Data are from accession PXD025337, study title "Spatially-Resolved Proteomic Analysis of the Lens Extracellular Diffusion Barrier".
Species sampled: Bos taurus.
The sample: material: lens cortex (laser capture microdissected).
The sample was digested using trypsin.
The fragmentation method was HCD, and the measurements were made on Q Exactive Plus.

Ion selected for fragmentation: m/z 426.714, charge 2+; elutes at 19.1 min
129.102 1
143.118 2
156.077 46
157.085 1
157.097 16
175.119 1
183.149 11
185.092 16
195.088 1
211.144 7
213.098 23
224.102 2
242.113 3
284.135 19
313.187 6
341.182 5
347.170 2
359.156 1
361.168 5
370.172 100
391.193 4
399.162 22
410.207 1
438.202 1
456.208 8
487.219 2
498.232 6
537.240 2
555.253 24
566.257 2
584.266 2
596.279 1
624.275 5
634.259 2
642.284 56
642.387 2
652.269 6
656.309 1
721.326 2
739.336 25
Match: IPSGVDAGH
Match probability: 99%
Chemical formula: C36H57N11O13
Theoretical neutral mass: 851.4137 Da
Intensity explained: 92%
Bonds covered: 8 of 8
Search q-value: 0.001
Source protein: Alpha-crystallin A chain (CRYAA, P02470)
Protein's organism: Bos taurus
Peptide ends: one end was not made by the enzyme
Order not shown by the fragments: none
Peak labels: 370.172 = y8++ | 642.284 = y7 | 156.077 = y1 | 739.336 = y8 | 555.253 = y6 | 213.098 = y2 | 399.162 = y4 | 284.135 = y3 | 157.097 = internal GV | 185.092 = internal PS | 183.149 = a2 | 456.208 = internal PSGVD | 211.144 = b2 | 498.232 = y5 | 361.168 = y8-H2O++ | 341.182 = internal PSGV | 624.275 = y7-H2O | 242.113 = internal PSG | 224.102 = internal PSG-H2O | 537.240 = y6-H2O | 721.326 = y8-H2O | 359.156 = internal SGVD | 129.102 = internal GV-CO | 195.088 = y2-H2O